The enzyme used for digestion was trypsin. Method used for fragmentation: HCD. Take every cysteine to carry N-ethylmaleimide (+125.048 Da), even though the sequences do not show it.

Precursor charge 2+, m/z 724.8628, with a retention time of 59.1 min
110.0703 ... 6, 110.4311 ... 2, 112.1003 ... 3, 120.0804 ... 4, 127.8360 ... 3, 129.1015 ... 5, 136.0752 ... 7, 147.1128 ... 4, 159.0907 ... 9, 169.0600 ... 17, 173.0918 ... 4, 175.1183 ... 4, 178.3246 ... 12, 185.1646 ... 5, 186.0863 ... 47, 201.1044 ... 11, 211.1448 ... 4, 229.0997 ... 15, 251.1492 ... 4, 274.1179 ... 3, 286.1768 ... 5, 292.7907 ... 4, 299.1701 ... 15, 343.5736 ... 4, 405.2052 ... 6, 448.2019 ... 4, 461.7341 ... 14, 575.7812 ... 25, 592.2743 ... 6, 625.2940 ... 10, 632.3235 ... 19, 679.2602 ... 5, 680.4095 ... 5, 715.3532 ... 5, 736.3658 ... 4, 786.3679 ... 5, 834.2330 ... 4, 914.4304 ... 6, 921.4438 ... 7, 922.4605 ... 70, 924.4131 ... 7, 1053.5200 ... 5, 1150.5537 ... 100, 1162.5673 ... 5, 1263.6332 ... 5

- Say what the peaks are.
  129.1015 is y1-H2O, 136.0752 is imm Y, 147.1128 is y1, 169.0600 is b2-NH3, 186.0863 is b2, 201.1044 is int(PM-CO), 211.1448 is int(LP), 229.0997 is int(PM), 299.1701 is b3, 405.2052 is y4, 461.7341 is y9²⁺, 575.7812 is y11²⁺, 625.2940 is y6, 632.3235 is y12²⁺, 922.4605 is y9, 1150.5537 is y11, 1263.6332 is y12

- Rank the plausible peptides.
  {"GQLPMPSIGYGSNK": 0.99}

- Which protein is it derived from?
  60S ribosomal protein l32 (Rt10032_c19g6132, A0A511KQC5, Rhodotorula toruloides), residues 47 to 60 (not unique: other genes encoding it, 1).

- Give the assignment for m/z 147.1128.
  The annotation at m/z 147.1128 is y1, which stands for the last residue (K), charge 1+.